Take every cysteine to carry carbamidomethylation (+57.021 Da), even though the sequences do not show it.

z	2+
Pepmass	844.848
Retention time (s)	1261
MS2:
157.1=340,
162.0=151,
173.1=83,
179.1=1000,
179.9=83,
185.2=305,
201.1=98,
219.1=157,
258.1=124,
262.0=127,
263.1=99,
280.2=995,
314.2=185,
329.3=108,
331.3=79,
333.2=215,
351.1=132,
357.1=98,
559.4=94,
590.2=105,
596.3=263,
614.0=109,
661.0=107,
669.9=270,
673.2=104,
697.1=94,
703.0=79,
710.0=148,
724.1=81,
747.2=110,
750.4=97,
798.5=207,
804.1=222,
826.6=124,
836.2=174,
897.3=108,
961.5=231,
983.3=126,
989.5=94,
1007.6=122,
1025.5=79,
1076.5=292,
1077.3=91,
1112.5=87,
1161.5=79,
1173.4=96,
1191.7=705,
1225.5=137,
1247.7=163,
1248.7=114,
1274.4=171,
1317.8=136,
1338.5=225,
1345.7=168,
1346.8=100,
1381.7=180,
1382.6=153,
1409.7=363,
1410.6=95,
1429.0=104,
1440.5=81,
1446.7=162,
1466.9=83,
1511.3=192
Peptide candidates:
1) LAEQAERYDDM[+15.9949]ATC (99%)
PTMs: oxidation on M11
Theoretical neutral mass: 1687.6818 Da
Cleavages seen: 9 of 13
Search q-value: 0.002
Protein's organism: Homo sapiens
Precursor neutral mass: 1687.681 Da
Peptide ends: one end was not made by the enzyme
Identified fragments:
m/z 179.1: y(1) +C
m/z 280.2: y(2) +T
m/z 351.1: y(3) +A
m/z 185.2: b(2) +LA
m/z 314.2: b(3) +E
m/z 798.5: b(7)
m/z 961.5: b(8) +Y
m/z 1076.5: b(9) +D
m/z 1191.7: b(10) +D
m/z 1338.5: b(11) +M[+15.9949]
m/z 669.9: b(11)++
m/z 1409.7: b(12) +A
m/z 162.0: y(1)-NH3
m/z 333.2: y(3)-H2O
m/z 157.1: a(2)
m/z 1381.7: a(12)
m/z 596.3: b(10)++ or y(5)-NH3
m/z 836.2: prec-H2O++
m/z 1077.3: b(9) M+1
m/z 1410.6: b(12) M+1

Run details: Species in the dataset: Homo sapiens and Human coronavirus OC43. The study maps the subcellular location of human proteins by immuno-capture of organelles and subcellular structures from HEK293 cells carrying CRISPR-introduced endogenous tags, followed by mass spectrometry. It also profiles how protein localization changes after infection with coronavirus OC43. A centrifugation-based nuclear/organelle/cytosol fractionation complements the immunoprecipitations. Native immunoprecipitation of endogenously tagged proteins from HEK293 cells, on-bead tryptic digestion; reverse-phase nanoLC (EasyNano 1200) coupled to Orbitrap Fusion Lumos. Sample details: strain: HEK293; material: cells. The peptides come from proteins digested with trypsin. How were the spectra acquired? On Orbitrap Fusion Lumos, using HCD. Expect fragment mass errors of up to 0.5 m/z.